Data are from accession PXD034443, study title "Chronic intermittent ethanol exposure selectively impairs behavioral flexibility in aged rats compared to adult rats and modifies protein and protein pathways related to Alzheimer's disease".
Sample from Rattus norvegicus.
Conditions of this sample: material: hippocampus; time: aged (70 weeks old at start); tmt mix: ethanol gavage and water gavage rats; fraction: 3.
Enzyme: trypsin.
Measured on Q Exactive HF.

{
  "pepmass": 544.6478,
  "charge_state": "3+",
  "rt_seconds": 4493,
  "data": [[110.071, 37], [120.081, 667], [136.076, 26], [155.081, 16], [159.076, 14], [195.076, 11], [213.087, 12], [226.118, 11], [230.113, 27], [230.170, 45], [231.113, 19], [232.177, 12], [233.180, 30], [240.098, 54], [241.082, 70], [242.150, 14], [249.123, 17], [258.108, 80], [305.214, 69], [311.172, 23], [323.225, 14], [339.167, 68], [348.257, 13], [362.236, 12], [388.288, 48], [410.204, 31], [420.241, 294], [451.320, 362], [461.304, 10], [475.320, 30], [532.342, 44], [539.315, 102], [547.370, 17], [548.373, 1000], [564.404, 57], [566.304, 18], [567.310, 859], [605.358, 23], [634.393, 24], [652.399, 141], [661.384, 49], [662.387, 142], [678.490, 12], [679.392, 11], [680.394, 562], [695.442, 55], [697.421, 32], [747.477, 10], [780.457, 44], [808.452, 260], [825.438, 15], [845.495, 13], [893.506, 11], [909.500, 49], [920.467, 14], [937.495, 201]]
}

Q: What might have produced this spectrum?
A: (tmtpro)-DFIQEFPK(tmtpro) [0.99]

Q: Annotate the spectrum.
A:
120.081	F immonium
230.113	internal QE-CO
240.098	internal QE-H2O
242.150	internal IQ
258.108	internal QE
305.214	tag ion
420.241	b_1
451.320	y_1
539.315	a_2
548.373	y_2
567.310	b_2
652.399	a_3
662.387	b_3-H2O
680.394	b_3
695.442	y_3
780.457	a_4
808.452	b_4
909.500	a_5
920.467	b_5-NH3
937.495	b_5